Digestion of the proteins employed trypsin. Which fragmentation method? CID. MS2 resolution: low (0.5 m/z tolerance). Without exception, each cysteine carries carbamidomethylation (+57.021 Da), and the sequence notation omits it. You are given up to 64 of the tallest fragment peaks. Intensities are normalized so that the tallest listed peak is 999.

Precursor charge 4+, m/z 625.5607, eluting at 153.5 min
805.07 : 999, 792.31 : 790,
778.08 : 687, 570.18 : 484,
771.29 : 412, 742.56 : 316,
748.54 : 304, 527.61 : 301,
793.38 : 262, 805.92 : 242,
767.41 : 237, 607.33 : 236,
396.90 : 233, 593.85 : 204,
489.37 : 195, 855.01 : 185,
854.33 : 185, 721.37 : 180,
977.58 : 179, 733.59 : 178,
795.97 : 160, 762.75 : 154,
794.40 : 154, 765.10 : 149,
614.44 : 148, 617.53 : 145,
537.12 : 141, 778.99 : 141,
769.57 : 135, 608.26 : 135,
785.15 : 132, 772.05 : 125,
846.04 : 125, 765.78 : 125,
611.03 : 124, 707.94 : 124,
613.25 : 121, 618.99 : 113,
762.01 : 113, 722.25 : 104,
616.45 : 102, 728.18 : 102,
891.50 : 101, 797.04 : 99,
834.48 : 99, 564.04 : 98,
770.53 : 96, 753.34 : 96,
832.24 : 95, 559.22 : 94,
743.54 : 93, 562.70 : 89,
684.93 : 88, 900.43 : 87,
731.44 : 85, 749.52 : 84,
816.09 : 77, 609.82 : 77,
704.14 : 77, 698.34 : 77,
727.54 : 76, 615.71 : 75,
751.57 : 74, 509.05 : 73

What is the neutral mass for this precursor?
Mass (neutral) 2498.214 Da, computed as (m/z − 1.00728) × 4.

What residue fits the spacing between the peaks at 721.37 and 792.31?
A difference of 70.94 is observed; it matches alanine (A), residue mass 71.04.

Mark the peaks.
b_5 = 559.22, y_6 = 721.37, y_6 M+1 = 722.25, y_13^2 = 742.56, b_14^2 = 748.54, y_21^3 = 771.29, y_14^2 = 778.08, y_7 = 792.31, y_7 M+1 = 793.38, b_15^2 = 805.07, b_8 = 832.24, y_15^2 = 834.48, b_16^2 = 854.33, y_8 = 891.50

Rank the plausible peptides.
GMLQEADSLADLHNLVADNLMTK (99%)

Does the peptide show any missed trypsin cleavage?
There are none.

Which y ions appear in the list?
y6, y7, y8, y13, y14, y15 and y21.

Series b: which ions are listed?
b5, b8, b14, b15 and b16.